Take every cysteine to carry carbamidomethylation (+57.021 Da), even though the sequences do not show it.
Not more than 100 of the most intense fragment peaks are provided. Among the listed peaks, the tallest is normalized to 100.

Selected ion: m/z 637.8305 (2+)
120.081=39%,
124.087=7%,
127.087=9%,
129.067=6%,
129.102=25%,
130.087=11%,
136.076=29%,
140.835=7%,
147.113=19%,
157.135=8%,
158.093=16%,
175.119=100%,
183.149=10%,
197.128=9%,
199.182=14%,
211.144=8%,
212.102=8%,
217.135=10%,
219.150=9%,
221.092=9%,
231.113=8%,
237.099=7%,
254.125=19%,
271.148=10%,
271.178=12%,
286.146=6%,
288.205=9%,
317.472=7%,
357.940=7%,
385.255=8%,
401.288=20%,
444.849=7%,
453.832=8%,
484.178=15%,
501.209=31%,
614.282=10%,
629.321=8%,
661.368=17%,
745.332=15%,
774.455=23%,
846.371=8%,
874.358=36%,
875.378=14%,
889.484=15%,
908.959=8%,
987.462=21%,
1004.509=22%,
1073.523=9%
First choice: NRDDLMELIR [confident]
Calculated monoisotopic mass: 1273.6449 Da | From protein: Magnesium and cobalt efflux protein CorC (corC, B4EV25) | Residues: 32-41 | Species: Proteus mirabilis | Order not fixed by the main ion series: N1-R2
Identified fragments: y1-NH3 at 158.093, y1 at 175.119, b2-NH3 at 254.125, b2 at 271.148, y2-NH3 at 271.178, y2 at 288.205, y3 at 401.288, b4-NH3 at 484.178, b4 at 501.209, b5 at 614.282, precursor-NH3 2+ at 629.321, y5 at 661.368, b6 at 745.332, y6 at 774.455, b7 at 874.358, y7 at 889.484, b8 at 987.462, y8 at 1004.509

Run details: Organisms in this study: Candida albicans and Proteus mirabilis HI4320. Proteins were subjected to digestion with trypsin. Mass spectrometer: Q Exactive HF.